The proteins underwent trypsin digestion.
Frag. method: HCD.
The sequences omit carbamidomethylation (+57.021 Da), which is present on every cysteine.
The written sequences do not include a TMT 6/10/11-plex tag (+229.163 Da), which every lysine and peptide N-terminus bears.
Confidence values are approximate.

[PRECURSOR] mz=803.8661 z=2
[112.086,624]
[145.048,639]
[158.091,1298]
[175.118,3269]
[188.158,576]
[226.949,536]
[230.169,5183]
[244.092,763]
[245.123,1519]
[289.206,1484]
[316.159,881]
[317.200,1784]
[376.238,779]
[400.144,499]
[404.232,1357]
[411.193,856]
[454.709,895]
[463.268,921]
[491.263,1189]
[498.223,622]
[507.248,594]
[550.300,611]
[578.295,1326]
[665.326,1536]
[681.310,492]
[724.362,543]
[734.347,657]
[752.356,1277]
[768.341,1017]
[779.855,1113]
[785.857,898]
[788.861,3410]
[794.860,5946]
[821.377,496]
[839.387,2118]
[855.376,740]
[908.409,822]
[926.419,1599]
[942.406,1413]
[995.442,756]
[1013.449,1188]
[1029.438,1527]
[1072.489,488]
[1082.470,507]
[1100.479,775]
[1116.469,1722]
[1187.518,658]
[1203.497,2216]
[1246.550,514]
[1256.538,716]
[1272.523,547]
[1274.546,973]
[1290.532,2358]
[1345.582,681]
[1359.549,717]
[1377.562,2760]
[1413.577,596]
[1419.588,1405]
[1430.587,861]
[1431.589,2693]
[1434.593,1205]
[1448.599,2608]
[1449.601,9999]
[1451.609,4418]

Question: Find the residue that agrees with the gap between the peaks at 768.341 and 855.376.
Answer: Gap: 87.035 | Match: serine (S) | Residue mass: 87.032

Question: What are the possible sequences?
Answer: SSSSSSSSSSSSASR (almost certain)

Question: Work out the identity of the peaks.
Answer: imm. R-NH3 112.086; y1-NH3 158.091; y1 175.118; tag ion 230.169; y2-NH3 245.123; a1 289.206; y3-NH3 316.159; b1 317.200; a2 376.238; b2 404.232; a3 463.268; b3 491.263; y5 507.248; a4 550.300; b4 578.295; b5 665.326; y7 681.310; a6 724.362; b6-H2O 734.347; b6 752.356; y8 768.341; precursor-H2O++ 794.860; b7-H2O 821.377; b7 839.387; y9 855.376; b8-H2O 908.409; b8 926.419; y10 942.406; b9-H2O 995.442; b9 1013.449; y11 1029.438; a10 1072.489; b10-H2O 1082.470; b10 1100.479; y12 1116.469; b11 1187.518; y13 1203.497; a12 1246.550; b12-H2O 1256.538; y14-H2O 1272.523; b12 1274.546; y14 1290.532; b13 1345.582